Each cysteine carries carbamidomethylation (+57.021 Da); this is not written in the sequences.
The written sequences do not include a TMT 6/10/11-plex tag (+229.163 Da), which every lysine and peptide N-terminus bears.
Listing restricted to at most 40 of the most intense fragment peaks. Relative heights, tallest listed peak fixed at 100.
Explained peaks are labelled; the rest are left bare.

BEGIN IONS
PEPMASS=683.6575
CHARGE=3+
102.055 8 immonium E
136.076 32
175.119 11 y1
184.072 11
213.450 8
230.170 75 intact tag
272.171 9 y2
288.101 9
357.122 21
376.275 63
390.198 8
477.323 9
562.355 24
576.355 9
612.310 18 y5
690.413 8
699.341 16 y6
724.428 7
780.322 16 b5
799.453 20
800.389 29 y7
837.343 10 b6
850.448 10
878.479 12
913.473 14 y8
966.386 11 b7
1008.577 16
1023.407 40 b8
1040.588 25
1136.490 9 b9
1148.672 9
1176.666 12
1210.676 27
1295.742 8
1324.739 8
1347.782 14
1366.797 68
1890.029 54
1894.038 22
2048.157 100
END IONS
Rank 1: MGSCDGEGLLTSPDQPR (99%)
PTMs: only the fixed ones
Elemental formula: C80[13C]4H138N23[15N]O31S2
Theoretical neutral mass: 2047.9506 Da
Precursor mass error: +0.0 ppm
Backbone bonds with an ion: 10 of 16
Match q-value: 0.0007
Protein match: Transforming acidic coiled-coil-containing protein 2 (TACC2, O95359)
Residues: 747-763

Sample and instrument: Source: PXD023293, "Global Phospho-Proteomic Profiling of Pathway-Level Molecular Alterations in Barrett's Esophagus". Taxonomy: Homo sapiens. Experimental condition: material: esophageal biopsy; multiplexed: Barrett's esophagus, paired adjacent normal and non-Barrett's control biopsies. Proteins were proteolysed with trypsin. Which instrument? Q Exactive HF-X. Note that fragments of known charge are reported as if singly charged.